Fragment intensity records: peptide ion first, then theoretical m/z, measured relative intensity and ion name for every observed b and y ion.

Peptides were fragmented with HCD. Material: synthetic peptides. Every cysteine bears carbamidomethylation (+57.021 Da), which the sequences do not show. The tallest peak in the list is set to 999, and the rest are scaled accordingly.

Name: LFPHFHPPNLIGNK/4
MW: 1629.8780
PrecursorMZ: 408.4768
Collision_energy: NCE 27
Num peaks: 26
147.113 200 y1
216.134 30 y4++
261.160 280 b2
318.177 999 y3
363.187 30 b9+++
378.224 40 y7++
390.203 40 b6++
425.232 200 y11+++
426.751 290 y8++
431.261 410 y4
438.729 40 b7++
457.582 360 y12+++
495.271 50 b4
506.605 80 y13+++
544.277 470 b9++
568.814 40 y10++
600.819 220 b10++
637.344 120 y11++
642.340 30 b5
658.388 30 y6
685.870 30 y12++
755.441 60 y7
779.399 140 b6
852.494 110 y8
989.553 10 y9
1087.547 20 b9

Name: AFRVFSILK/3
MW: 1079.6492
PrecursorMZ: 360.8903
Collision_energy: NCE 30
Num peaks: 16
147.113 999 y1
188.111 90 b3++
219.113 60 b2
237.645 10 b4++
260.197 939 y2
373.281 140 y3
375.214 559 b3
431.779 190 y7++
460.313 430 y4
474.282 260 b4
505.313 390 y8++
607.381 60 y5
621.351 100 b5
706.450 30 y6
708.383 130 b6
821.467 20 b7

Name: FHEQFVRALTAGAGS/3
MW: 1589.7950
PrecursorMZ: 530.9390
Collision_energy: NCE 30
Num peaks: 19
106.050 400 y1
163.071 400 y2
234.108 20 y3
285.135 539 b2
291.130 10 y4
414.177 160 b3
472.741 30 b7++
508.259 150 b8++
542.236 40 b4
564.801 170 b9++
615.325 330 b10++
650.844 150 b11++
679.354 999 b12++
689.304 30 b5
714.873 260 b13++
743.383 130 b14++
788.373 10 b6
1128.595 30 b9
1357.701 20 b12

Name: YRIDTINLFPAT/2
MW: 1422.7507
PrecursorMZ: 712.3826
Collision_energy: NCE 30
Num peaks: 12
120.066 30 y1
191.103 40 y2
288.155 999 y3
435.224 110 y4
438.732 80 b7++
495.274 60 b8++
548.283 50 b4
649.330 30 b5
762.414 40 b6
876.457 260 b7
989.541 370 b8
1136.610 859 b9

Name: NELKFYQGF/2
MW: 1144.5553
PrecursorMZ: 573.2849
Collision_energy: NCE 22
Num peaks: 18
166.086 420 y1
223.108 999 y2
244.093 869 b2
351.166 190 y3
357.177 340 b3
462.235 160 b7++
485.272 50 b4
490.745 190 b8++
514.230 70 y4
516.263 30 y8++
632.340 80 b5
661.298 120 y5
789.393 480 y6
795.404 220 b6
902.477 919 y7
923.462 609 b7
980.484 210 b8
1031.520 30 y8

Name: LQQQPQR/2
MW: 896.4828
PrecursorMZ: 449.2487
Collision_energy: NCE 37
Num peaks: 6
175.119 559 y1
242.150 160 b2
400.230 849 y3
528.289 120 y4
656.347 999 y5
784.406 130 y6